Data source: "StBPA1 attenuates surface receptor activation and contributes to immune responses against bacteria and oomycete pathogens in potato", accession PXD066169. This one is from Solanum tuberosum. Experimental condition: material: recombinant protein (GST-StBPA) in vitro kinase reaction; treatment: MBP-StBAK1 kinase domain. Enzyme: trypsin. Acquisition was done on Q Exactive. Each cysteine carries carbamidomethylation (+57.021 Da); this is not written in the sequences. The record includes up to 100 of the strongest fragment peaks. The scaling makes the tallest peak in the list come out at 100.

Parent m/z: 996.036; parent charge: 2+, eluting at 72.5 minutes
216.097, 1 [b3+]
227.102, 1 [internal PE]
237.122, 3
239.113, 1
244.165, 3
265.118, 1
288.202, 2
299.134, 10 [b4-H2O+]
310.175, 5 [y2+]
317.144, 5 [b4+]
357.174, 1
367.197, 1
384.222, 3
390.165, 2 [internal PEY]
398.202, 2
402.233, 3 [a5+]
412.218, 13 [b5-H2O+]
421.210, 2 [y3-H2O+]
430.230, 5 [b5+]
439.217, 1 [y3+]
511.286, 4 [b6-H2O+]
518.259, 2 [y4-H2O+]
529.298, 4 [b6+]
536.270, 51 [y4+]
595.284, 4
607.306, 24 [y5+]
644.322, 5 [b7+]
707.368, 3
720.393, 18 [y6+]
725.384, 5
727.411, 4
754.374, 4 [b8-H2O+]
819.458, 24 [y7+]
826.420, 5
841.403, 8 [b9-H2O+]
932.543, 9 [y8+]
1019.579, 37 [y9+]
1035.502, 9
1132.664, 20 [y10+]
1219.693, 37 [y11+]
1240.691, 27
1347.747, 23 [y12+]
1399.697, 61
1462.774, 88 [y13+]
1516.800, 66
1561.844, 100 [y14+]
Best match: SGATIVDQSISIVLAPEYK 99%
Modifications: none; Monoisotopic mass: 1990.0623 Da; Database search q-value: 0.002; Specificity: one end was not made by the enzyme; Residues the ladder does not order: S1-A3, Y18-K19